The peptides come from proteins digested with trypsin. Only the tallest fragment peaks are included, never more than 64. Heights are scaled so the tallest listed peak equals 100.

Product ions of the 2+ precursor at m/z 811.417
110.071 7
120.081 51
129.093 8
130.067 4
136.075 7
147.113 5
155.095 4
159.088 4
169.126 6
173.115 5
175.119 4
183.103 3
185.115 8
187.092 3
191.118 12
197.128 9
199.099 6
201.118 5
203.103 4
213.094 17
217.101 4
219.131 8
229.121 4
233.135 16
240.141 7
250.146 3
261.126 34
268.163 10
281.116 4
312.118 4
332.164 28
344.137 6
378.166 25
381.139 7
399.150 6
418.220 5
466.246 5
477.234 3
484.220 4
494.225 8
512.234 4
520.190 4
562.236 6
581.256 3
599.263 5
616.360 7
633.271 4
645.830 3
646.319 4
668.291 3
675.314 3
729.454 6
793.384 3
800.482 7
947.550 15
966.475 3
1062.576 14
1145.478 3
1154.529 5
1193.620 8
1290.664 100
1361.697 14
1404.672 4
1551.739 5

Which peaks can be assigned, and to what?
120.08,F immonium
175.12,y(1)
197.13,b(2)-64
233.14,a(2)
261.13,b(2)
332.16,b(3)
418.22,y(3)
562.24,int PMDFA
616.36,y(5)
645.83,y(11)^2
675.31,int PMDFAI
729.45,y(6)
800.48,y(7)
947.55,y(8)
1062.58,y(9)
1193.62,y(10)
1290.66,y(11)
1361.70,y(12)

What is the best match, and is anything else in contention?
M(ox)LAPMDFAIVVGWR (99%)

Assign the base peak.
m/z 1290.664 is labelled y(11), which refers to the last 11 residues (PMDFAIVVGWR), charge 1+.

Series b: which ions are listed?
b2 and b3.

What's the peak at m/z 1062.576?
The signal at m/z 1062.576 corresponds to y(9), namely the last 9 residues (DFAIVVGWR), charge 1+.